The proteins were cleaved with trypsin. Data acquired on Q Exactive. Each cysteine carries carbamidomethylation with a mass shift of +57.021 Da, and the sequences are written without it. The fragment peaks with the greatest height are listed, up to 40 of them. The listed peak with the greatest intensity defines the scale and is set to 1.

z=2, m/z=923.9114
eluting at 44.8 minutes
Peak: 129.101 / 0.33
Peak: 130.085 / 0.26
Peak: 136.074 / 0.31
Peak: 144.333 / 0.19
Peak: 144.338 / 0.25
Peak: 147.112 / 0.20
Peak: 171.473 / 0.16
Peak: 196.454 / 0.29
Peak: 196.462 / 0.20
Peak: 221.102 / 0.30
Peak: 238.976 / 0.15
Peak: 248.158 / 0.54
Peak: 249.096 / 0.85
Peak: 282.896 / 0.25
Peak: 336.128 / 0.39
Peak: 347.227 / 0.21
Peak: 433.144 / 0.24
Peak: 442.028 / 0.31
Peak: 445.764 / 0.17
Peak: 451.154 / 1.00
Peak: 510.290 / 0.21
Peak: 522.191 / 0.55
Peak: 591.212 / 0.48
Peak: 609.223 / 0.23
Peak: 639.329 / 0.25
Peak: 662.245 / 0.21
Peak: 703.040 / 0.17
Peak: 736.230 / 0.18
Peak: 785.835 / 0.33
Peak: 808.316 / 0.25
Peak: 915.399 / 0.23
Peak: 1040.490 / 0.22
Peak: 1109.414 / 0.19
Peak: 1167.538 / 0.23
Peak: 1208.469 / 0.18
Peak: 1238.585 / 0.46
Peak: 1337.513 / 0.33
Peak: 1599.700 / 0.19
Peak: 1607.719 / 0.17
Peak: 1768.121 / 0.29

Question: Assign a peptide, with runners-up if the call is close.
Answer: (-17.03)-QHSDASAQDGEVEYVTK (prob. 99%)

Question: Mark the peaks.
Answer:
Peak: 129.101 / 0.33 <y(1)-H2O>
Peak: 130.085 / 0.26 <y(1)-NH3>
Peak: 136.074 / 0.31 <Y immonium>
Peak: 144.333 / 0.19 <?>
Peak: 144.338 / 0.25 <?>
Peak: 147.112 / 0.20 <y(1)>
Peak: 171.473 / 0.16 <?>
Peak: 196.454 / 0.29 <?>
Peak: 196.462 / 0.20 <?>
Peak: 221.102 / 0.30 <a(2)>
Peak: 238.976 / 0.15 <?>
Peak: 248.158 / 0.54 <y(2)>
Peak: 249.096 / 0.85 <b(2)>
Peak: 282.896 / 0.25 <?>
Peak: 336.128 / 0.39 <b(3)>
Peak: 347.227 / 0.21 <y(3)>
Peak: 433.144 / 0.24 <b(4)-H2O>
Peak: 442.028 / 0.31 <?>
Peak: 445.764 / 0.17 <?>
Peak: 451.154 / 1.00 <b(4)>
Peak: 510.290 / 0.21 <y(4)>
Peak: 522.191 / 0.55 <b(5)>
Peak: 591.212 / 0.48 <b(6)-H2O>
Peak: 609.223 / 0.23 <b(6)>
Peak: 639.329 / 0.25 <y(5)>
Peak: 662.245 / 0.21 <b(7)-H2O>
Peak: 703.040 / 0.17 <?>
Peak: 736.230 / 0.18 <?>
Peak: 785.835 / 0.33 <?>
Peak: 808.316 / 0.25 <b(8)>
Peak: 915.399 / 0.23 <?>
Peak: 1040.490 / 0.22 <?>
Peak: 1109.414 / 0.19 <b(11)>
Peak: 1167.538 / 0.23 <y(10)>
Peak: 1208.469 / 0.18 <b(12)>
Peak: 1238.585 / 0.46 <y(11)>
Peak: 1337.513 / 0.33 <b(13)>
Peak: 1599.700 / 0.19 <?>
Peak: 1607.719 / 0.17 <?>
Peak: 1768.121 / 0.29 <?>